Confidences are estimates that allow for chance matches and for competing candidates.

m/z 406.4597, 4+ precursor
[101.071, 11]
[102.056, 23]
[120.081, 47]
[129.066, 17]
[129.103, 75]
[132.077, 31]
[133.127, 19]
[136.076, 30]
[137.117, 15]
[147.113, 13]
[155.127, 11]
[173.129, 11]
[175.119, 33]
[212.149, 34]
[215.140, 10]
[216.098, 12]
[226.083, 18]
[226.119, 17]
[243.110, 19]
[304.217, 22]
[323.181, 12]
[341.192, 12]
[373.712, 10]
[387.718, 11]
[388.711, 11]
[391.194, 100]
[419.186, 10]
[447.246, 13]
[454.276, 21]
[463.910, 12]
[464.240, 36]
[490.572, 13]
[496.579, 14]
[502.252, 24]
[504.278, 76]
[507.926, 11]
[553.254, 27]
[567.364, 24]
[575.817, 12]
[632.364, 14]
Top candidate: TNQEKEFNKLSER (99%)
Modified residues: none; Chemical formula: C68H111N21O25; Theoretical neutral mass: 1621.8060 Da; Mass error: +2.3 ppm; Intensity explained: 37%; Taxon: Homo sapiens; Stretches of unproven order: Q3-E4, K5-E6, N8-K9, S11-E12
Fragment annotation: 391.19 [y3], 504.28 [y4], 120.08 [immonium F], 175.12 [y1], 102.06 [immonium E], 447.25 [y7++], 575.82 [y9++], 216.10 [b2], 507.93 [y12+++], 101.07 [immonium Q], 373.71 [y6++]

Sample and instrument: Material from Homo sapiens was analysed. Sample details: extract: whole proteome; method: triplex SILAC (light/medium/heavy), basic reversed-phase fractionation, Q Exactive; silac mix: light DMSO, medium lenalidomide 1 uM, heavy lenalidomide 10 uM; fraction: 11. Proteins were proteolysed with trypsin. Note that fragmentation was by HCD.